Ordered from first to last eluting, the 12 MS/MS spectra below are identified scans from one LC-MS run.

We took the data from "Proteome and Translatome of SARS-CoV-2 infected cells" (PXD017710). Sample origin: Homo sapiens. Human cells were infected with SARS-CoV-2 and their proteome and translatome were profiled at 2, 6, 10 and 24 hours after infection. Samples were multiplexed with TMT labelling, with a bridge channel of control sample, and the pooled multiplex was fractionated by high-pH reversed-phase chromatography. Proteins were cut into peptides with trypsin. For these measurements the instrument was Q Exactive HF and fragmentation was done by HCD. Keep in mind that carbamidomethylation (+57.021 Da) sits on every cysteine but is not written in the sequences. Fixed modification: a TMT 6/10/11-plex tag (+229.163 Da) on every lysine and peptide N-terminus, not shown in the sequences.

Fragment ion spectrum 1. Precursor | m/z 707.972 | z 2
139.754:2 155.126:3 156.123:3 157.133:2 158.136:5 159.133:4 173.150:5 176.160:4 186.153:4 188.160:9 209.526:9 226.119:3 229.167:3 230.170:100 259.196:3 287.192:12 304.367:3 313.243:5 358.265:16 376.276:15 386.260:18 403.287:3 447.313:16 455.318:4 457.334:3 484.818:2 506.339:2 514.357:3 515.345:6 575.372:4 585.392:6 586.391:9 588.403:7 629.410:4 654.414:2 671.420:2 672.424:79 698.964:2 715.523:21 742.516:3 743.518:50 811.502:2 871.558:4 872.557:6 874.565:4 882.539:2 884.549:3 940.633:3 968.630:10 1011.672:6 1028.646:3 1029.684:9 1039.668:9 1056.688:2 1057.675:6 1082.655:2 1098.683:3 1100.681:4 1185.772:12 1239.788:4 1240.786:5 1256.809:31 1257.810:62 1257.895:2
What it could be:
* GVKPQAK (confidence 0.99)
Molecular formula: C56[13C]12H118N13[15N]3O15; Calculated mass: 1413.9276 Da; Intensity explained: 60%; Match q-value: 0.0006; Protein's organism: Homo sapiens
Fragment annotation: 230.17 is tag ion, 672.42 is y4, 743.52 is b3, 715.52 is a3, 386.26 is b2, 358.27 is a2, 447.31 is y2, 376.28 is y1, 287.19 is b1, 968.63 is b5, 1039.67 is b6, 1029.68 is y5, 1011.67 is a6, 515.35 is y5^2, 575.37 is y3, 455.32 is internal KP, 457.33 is internal VK, 940.63 is a5, 259.20 is a1, 226.12 is internal PQ, 654.41 is y4-18, 698.96 is parent-18^2, 484.82 is b5^2

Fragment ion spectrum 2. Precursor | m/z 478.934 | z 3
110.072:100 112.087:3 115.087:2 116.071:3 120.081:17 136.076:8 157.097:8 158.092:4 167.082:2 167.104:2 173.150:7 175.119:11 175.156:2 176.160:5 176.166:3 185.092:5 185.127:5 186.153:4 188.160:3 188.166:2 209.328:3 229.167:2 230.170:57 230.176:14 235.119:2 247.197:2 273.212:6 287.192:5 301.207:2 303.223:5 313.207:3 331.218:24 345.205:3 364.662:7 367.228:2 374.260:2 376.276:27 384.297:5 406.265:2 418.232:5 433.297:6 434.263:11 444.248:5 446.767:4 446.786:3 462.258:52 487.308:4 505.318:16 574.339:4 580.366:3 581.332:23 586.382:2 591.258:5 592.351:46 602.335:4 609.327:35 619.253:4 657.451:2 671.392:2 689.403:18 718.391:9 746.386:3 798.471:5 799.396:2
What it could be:
* TMFHPSEK (confidence 0.99)
Molecular formula: C59[13C]8H105N13[15N]2O17S; Calculated mass: 1433.7743 Da; Intensity explained: 75%; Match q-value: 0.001; Protein's organism: Homo sapiens
Fragment annotation: 110.07 is immonium H, 230.17 is tag ion, 462.26 is b2, 592.35 is y3, 609.33 is b3, 376.28 is y1, 331.22 is b1, 581.33 is a3, 689.40 is y4, 120.08 is immonium F, 505.32 is y2, 434.26 is a2, 718.39 is a4, 157.10 is internal PS-28, 303.22 is a1, 185.09 is internal PS, 444.25 is b2-18, 487.31 is y2-18, 574.34 is y3-18, 746.39 is b4, 345.21 is y4^2, 235.12 is internal HP, 167.08 is internal PS-18, 671.39 is y4-18

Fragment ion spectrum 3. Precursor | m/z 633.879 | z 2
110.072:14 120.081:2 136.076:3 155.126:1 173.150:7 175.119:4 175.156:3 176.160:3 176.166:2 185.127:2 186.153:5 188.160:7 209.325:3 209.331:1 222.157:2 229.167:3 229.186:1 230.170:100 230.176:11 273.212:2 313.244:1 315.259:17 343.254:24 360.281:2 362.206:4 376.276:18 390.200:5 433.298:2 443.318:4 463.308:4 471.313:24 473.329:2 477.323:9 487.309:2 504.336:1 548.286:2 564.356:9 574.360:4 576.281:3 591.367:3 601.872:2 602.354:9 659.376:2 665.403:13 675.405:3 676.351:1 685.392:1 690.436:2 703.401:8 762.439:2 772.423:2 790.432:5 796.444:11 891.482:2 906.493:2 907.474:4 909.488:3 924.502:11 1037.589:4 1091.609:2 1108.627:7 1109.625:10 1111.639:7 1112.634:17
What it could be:
* LQMTSTK (confidence 0.99)
Molecular formula: C49[13C]8H101N11[15N]2O16S; Calculated mass: 1265.7419 Da; Intensity explained: 63%; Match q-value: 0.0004; Protein's organism: Homo sapiens
Fragment annotation: 230.17 is tag ion, 471.31 is b2, 343.25 is b1, 376.28 is y1, 315.26 is a1, 665.40 is y4, 924.50 is y6, 796.44 is y5, 564.36 is y3, 602.35 is b3, 477.32 is y2, 703.40 is b4, 790.43 is b5, 574.36 is a3, 907.47 is y6-17, 443.32 is a2, 675.41 is a4, 891.48 is b6, 772.42 is b5-18, 762.44 is a5, 906.49 is y6-18, 685.39 is b4-18

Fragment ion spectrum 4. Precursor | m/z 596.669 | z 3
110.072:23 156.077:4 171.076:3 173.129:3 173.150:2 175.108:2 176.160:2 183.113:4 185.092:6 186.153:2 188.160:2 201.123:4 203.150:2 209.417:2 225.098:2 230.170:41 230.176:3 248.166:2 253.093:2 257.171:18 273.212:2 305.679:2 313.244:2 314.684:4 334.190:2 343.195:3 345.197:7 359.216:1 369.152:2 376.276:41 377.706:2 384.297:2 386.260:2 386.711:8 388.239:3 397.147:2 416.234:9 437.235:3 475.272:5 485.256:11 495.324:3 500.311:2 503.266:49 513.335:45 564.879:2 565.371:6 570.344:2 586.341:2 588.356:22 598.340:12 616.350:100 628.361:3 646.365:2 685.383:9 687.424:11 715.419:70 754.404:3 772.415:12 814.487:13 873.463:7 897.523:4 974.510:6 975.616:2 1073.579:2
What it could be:
* DASLVVTTSGDHK (confidence 0.99)
Molecular formula: C71[13C]8H132N18[15N]2O26; Calculated mass: 1786.9831 Da; Intensity explained: 91%; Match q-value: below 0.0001; Protein's organism: Homo sapiens
Fragment annotation: 616.35 is b4, 715.42 is b5, 503.27 is b3, 513.34 is y2, 376.28 is y1, 230.17 is tag ion, 110.07 is immonium H, 588.36 is a4, 257.17 is y2^2, 814.49 is b6, 772.42 is y5, 598.34 is b4-18, 485.26 is b3-18, 687.42 is a5, 685.38 is y4, 416.23 is b2, 386.71 is y5^2, 345.20 is b1, 873.46 is y6, 974.51 is y7, 475.27 is a3, 897.52 is b7-18, 201.12 is internal SL, 314.68 is y3^2, 183.11 is internal SL-18, 628.36 is y3, 343.20 is y4^2, 437.24 is y6^2, 495.32 is y2-18, 388.24 is a2, 173.13 is internal SL-28, 754.40 is y5-18, 377.71 is y5-18^2, 253.09 is internal DH, 305.68 is y3-18^2, 397.15 is internal SGDH, 1073.58 is y8, 334.19 is y4-18^2, 225.10 is internal DH-28

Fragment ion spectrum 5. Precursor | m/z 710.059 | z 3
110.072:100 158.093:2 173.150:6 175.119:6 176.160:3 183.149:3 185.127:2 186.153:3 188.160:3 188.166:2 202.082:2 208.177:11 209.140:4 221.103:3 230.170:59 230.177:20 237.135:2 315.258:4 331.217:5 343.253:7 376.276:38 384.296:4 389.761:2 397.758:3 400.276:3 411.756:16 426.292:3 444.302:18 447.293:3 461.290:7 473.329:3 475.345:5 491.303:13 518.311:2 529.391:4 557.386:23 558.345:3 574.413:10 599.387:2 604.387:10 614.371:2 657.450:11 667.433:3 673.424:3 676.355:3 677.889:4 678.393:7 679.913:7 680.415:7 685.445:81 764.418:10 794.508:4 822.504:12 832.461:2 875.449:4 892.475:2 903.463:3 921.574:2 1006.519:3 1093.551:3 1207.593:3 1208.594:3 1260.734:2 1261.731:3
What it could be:
* LTLQHVNSNQCLDK (confidence 0.99)
Molecular formula: C85[13C]8H156N24[15N]2O28S; Calculated mass: 2127.1512 Da; Intensity explained: 75%; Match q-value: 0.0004; Protein's organism: Homo sapiens
Fragment annotation: 110.07 is immonium H, 685.45 is b4, 230.17 is tag ion, 376.28 is y1, 557.39 is b3, 444.30 is b2, 411.76 is b5^2, 491.30 is y2, 822.50 is b5, 657.45 is a4, 604.39 is y3, 764.42 is y4, 343.25 is b1, 461.29 is b6^2, 794.51 is a5, 315.26 is a1, 209.14 is internal HV-28, 529.39 is a3, 875.45 is y5-17, 426.29 is b2-18, 1093.55 is y7, 1006.52 is y6, 1208.59 is y8 iso1, 1207.59 is y8, 667.43 is b4-18, 202.08 is internal NS, 518.31 is b7^2, 892.48 is y5, 921.57 is b6, 237.14 is internal HV

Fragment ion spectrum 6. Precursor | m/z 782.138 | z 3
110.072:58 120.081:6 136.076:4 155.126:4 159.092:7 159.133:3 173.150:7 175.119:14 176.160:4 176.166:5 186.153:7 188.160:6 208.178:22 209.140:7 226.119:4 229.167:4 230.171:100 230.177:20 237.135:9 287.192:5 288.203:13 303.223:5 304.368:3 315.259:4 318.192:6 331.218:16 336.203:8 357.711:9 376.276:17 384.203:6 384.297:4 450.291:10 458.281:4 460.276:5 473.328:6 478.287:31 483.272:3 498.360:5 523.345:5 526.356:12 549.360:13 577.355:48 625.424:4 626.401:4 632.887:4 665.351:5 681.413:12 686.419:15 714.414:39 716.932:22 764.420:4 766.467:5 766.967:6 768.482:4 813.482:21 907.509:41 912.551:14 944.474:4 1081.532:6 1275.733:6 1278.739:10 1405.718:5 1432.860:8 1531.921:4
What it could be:
* TFVHVVPAKPEGTFK (confidence 0.99)
Molecular formula: C103[13C]12H181N22[15N]3O26; Calculated mass: 2343.3923 Da; Intensity explained: 73%; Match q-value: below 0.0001; Protein's organism: Homo sapiens
Fragment annotation: 230.17 is tag ion, 110.07 is immonium H, 577.36 is b3, 907.51 is y6, 714.41 is b4, 478.29 is b2, 716.93 is y9^2, 813.48 is b5, 376.28 is y1, 331.22 is b1, 686.42 is a4, 912.55 is b6, 549.36 is a3, 681.41 is y4, 526.36 is internal PAK, 450.29 is a2, 357.71 is b4^2, 237.14 is internal VH, 336.20 is internal VHV, 1432.86 is y9, 209.14 is internal VH-28, 766.97 is y10^2 iso1, 384.20 is internal FVH, 120.08 is immonium F, 766.47 is y10^2, 523.35 is y2, 460.28 is b2-18, 303.22 is a1, 625.42 is internal VPAK, 1531.92 is y10, 632.89 is y7^2, 483.27 is internal FVHV

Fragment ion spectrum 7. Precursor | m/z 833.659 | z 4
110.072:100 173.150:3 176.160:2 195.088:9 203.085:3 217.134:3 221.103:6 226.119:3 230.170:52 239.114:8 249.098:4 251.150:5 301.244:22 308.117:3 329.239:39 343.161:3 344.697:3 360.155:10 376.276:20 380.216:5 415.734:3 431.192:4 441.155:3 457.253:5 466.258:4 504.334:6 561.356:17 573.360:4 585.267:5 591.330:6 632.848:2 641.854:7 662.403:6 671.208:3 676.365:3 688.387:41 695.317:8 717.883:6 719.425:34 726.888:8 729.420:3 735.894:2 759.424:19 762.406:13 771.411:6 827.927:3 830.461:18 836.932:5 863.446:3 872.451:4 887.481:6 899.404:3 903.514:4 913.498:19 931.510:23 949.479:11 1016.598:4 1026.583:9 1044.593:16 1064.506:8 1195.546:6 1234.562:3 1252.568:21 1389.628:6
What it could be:
* VPFDAATLHTSTAMAAQHGMDDDGTGQK (confidence 0.99)
Molecular formula: C135[13C]8H225N37[15N]2O48S2; Calculated mass: 3330.6015 Da; Intensity explained: 90%; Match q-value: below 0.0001; Protein's organism: Homo sapiens
Fragment annotation: 110.07 is immonium H, 230.17 is tag ion, 688.39 is b4, 329.24 is b1, 719.43 is y5, 931.51 is b7, 301.24 is a1, 1252.57 is y10, 376.28 is y1, 759.42 is b5, 913.50 is b7-18, 830.46 is b6, 561.36 is y3, 1044.59 is b8, 762.41 is b13-18^2, 949.48 is y7, 360.16 is internal PFD, 195.09 is internal HG, 1026.58 is b8-18, 1064.51 is y8, 726.89 is b12-18^2, 239.11 is internal HT, 695.32 is y11^2, 641.85 is b10^2, 221.10 is internal HT-18, 504.33 is y2, 1195.55 is y9, 1389.63 is y11, 591.33 is b9^2, 771.41 is b13^2, 662.40 is y4, 836.93 is b14^2, 251.15 is internal LH, 573.36 is b3, 903.51 is a7, 1016.60 is a8, 872.45 is b15^2, 431.19 is internal PFDA, 676.37 is b11-18^2, 441.16 is internal HGMD, 863.45 is b15-18^2, 1234.56 is y10-18, 827.93 is b14-18^2, 203.09 is internal AM, 632.85 is b10-18^2, 735.89 is b12^2

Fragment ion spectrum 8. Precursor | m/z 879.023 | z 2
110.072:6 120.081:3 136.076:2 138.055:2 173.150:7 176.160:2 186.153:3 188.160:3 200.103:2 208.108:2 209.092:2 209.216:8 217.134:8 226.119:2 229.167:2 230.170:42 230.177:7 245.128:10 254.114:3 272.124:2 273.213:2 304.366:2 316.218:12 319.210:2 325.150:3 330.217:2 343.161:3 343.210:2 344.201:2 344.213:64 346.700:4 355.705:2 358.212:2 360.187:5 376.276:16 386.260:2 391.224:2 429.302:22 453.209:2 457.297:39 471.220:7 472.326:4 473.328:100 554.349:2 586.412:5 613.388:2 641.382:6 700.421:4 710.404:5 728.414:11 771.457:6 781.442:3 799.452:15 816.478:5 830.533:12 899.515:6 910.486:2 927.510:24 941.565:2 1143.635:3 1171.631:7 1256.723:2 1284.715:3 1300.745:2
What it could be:
* NLPSSAQPFIPK (confidence 0.99)
Molecular formula: C76[13C]8H135N17[15N]2O21; Calculated mass: 1756.0289 Da; Intensity explained: 84%; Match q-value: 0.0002; Protein's organism: Homo sapiens
Fragment annotation: 473.33 is y2, 344.21 is b1, 230.17 is tag ion, 457.30 is b2, 927.51 is b7, 429.30 is a2, 376.28 is y1, 799.45 is b6, 830.53 is y5, 316.22 is a1, 728.41 is b5, 245.13 is internal PF, 217.13 is internal PF-28, 471.22 is internal PSSAQ, 1171.63 is b9, 899.52 is a7, 641.38 is b4, 771.46 is a6, 586.41 is y3, 710.40 is b5-18, 700.42 is a5, 1284.72 is b10, 1143.64 is a9, 343.16 is internal PSSA, 120.08 is immonium F, 254.11 is internal PSS-18, 781.44 is b6-18, 200.10 is internal AQ, 554.35 is b3, 613.39 is a4, 272.12 is internal PSS, 1256.72 is a10, 1300.75 is y10, 910.49 is b7-17, 358.21 is internal PFI, 941.57 is y6-17, 226.12 is internal QP

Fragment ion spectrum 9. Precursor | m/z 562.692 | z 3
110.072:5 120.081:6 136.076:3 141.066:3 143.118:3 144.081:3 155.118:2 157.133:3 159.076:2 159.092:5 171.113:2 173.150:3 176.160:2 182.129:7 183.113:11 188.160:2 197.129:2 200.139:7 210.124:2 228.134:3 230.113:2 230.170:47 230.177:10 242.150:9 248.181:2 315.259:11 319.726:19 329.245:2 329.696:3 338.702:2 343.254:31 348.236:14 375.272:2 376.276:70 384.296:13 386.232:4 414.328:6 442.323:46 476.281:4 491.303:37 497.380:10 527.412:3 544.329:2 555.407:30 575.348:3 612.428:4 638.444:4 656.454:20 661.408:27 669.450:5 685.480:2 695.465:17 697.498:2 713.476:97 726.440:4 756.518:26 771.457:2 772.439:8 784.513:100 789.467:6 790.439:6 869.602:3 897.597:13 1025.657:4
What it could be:
* LVLTGAIQVADK (confidence 0.99)
Molecular formula: C71[13C]8H138N16[15N]2O21; Calculated mass: 1685.0493 Da; Intensity explained: 80%; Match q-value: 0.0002; Protein's organism: Homo sapiens
Fragment annotation: 784.51 is b6, 713.48 is b5, 376.28 is y1, 230.17 is tag ion, 442.32 is b2, 491.30 is y2, 343.25 is b1, 555.41 is b3, 661.41 is y4, 756.52 is a6, 656.45 is b4, 695.47 is b5-18, 897.60 is b7, 315.26 is a1, 242.15 is internal IQ, 772.44 is y5-17, 200.14 is internal QV-28, 789.47 is y5, 414.33 is a2, 638.44 is b4-18, 1025.66 is b8, 386.23 is y5-18^2, 228.13 is internal QV, 527.41 is a3, 143.12 is internal VA-28, 141.07 is internal TG-18, 869.60 is a7, 159.08 is internal TG, 771.46 is y5-18, 544.33 is y3-18, 685.48 is a5, 230.11 is internal TGA, 171.11 is internal VA

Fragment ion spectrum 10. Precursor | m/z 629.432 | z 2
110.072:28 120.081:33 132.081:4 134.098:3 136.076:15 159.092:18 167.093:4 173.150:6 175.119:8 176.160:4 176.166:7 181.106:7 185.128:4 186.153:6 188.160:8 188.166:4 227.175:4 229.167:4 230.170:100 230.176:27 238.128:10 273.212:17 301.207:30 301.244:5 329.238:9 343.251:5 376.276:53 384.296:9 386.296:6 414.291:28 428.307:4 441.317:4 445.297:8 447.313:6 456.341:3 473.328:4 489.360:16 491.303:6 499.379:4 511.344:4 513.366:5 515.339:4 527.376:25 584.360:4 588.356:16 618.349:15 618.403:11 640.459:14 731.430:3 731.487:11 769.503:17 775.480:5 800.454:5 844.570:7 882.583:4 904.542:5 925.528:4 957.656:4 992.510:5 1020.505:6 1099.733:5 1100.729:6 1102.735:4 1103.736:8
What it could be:
* ALLLELK (confidence 0.99)
Molecular formula: C54[13C]8H110N10[15N]2O14; Calculated mass: 1256.8474 Da; Intensity explained: 48%; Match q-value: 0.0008; Protein's organism: Homo sapiens
Fragment annotation: 230.17 is tag ion, 376.28 is y1, 301.21 is b1, 414.29 is b2, 527.38 is b3, 273.21 is a1, 769.50 is b5, 489.36 is y2, 640.46 is b4, 618.40 is y3, 731.49 is y4, 844.57 is y5, 386.30 is a2, 957.66 is y6, 882.58 is b6, 499.38 is a3

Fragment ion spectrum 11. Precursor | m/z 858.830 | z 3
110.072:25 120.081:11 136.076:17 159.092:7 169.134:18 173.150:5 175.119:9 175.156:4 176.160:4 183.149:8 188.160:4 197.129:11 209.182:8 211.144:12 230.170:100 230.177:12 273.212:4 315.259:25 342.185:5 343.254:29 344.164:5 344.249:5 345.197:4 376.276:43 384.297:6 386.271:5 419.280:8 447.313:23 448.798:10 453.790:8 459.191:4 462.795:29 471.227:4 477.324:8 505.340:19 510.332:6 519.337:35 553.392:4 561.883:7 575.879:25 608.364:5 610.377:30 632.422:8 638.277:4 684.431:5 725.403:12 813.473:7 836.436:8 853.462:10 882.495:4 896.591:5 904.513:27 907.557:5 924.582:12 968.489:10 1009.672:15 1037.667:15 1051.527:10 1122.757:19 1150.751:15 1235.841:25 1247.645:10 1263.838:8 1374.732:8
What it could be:
* RPILQSLLLPVM[+15.9949]DQDYAK (confidence 0.99)
Molecular formula: C111[13C]8H198N26[15N]2O32S; Calculated mass: 2573.4657 Da; Intensity explained: 62%; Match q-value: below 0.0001; Protein's organism: Homo sapiens
Fragment annotation: 230.17 is tag ion, 376.28 is y1, 519.34 is b7^2, 610.38 is y3, 462.80 is b6^2, 575.88 is b8^2, 1235.84 is a9, 447.31 is y2, 1122.76 is a8, 136.08 is immonium Y, 1037.67 is b7, 1009.67 is a7, 1150.75 is b8, 924.58 is b6, 725.40 is y4, 1051.53 is y7-64, 1247.65 is y9-64, 853.46 is y5, 968.49 is y6, 419.28 is b5^2, 453.79 is b6-18^2, 1263.84 is b9, 632.42 is b9^2, 836.44 is y5-17, 510.33 is b7-18^2, 386.27 is b1, 344.16 is internal PVM[+15.9949], 896.59 is a6, 907.56 is b6-17, 459.19 is internal PVM[+15.9949]D

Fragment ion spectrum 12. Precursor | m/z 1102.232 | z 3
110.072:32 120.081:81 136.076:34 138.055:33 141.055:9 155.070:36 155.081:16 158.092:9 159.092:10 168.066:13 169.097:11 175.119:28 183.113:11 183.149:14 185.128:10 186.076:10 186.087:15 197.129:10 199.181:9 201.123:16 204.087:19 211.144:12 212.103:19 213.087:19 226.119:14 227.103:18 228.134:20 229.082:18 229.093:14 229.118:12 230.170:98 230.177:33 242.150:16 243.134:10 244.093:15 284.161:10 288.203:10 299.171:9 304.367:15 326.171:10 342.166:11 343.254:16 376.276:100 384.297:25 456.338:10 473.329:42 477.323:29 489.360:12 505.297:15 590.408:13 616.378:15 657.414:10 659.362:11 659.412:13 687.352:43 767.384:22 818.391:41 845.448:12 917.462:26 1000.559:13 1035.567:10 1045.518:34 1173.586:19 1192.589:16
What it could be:
* NVEDMVQFINNILDGTVEAQGGDSILQR (confidence 0.90)
Molecular formula: C138[13C]4H231N38[15N]O49S; Calculated mass: 3303.6608 Da; Intensity explained: 31%; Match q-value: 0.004; Protein's organism: Homo sapiens
Fragment annotation: 230.17 is tag ion, 120.08 is immonium F, 687.35 is b4, 818.39 is b5, 1045.52 is b7, 175.12 is y1, 917.46 is b6, 1173.59 is y11, 1192.59 is b8, 616.38 is y5, 845.45 is y8, 158.09 is y1-17